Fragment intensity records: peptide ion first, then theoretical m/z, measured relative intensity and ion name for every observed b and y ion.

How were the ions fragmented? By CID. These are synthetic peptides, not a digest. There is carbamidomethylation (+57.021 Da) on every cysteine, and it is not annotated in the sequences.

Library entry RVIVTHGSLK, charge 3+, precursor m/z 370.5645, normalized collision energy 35
130.602/190 y2^2+, 147.113/220 y1,
185.134/20 b3^2+, 234.668/20 b4^2+,
256.177/80 b2, 260.197/40 y2,
271.158/769 y5^2+, 285.192/70 b5^2+,
321.682/300 y6^2+, 347.229/80 y3,
353.722/370 b6^2+, 369.261/10 b3,
382.232/330 b7^2+, 404.250/859 y4,
425.748/869 b8^2+, 427.758/30 y8^2+,
468.329/999 b4, 477.293/40 y9^2+,
482.290/440 b9^2+, 541.309/430 y5,
569.377/490 b5, 642.357/160 y6,
706.436/30 b6, 741.425/30 y7,
854.509/20 y8

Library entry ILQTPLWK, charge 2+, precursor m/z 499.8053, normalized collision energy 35
147.113/10 y1, 227.175/360 b2,
272.168/20 y4^2+, 333.192/30 y2,
355.234/130 b3, 386.721/230 y6^2+,
443.263/90 y7^2+, 446.276/10 y3,
456.282/70 b4, 543.329/120 y4,
644.377/340 y5, 666.419/10 b6,
772.435/999 y6, 852.498/40 b7,
885.519/50 y7

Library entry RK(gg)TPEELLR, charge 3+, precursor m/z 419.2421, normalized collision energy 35
175.119/100 y1, 200.127/30 b2^2+,
201.147/20 y3^2+, 250.651/120 b3^2+,
265.668/10 y4^2+, 288.203/180 y2,
299.177/110 b4^2+, 363.698/500 b5^2+,
378.716/779 y6^2+, 399.246/180 b2,
401.287/470 y3, 428.220/100 b6^2+,
429.240/50 y7^2+, 484.762/150 b7^2+,
500.294/500 b3, 530.330/579 y4,
541.304/40 b8^2+, 550.309/999 y8^2+,
659.372/90 y5, 726.389/30 b5,
756.425/110 y6

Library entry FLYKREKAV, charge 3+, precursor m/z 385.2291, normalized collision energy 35
261.160/70 b2, 317.218/20 y3,
365.732/20 y6^2+, 424.223/40 b3,
446.261/20 y4, 447.264/999 y7^2+,
483.282/50 b7^2+, 503.806/420 y8^2+,
518.801/60 b8^2+

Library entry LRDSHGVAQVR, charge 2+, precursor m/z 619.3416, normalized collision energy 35
175.119/71 y1, 270.192/125 b2,
274.187/71 y2, 333.670/178 b6^2+,
383.204/107 b7^2+, 385.219/410 b3,
402.246/232 y3, 418.722/161 b8^2+,
427.236/285 y8^2+, 472.251/143 b4,
473.283/196 y4, 482.752/999 b9^2+,
484.749/125 y9^2+, 532.286/303 b10^2+,
562.800/410 y10^2+, 609.310/178 b5,
629.373/214 y6, 666.332/54 b6,
765.400/143 b7, 766.432/250 y7,
836.437/178 b8, 853.464/999 y8,
964.496/178 b9, 968.491/660 y9,
1063.564/196 b10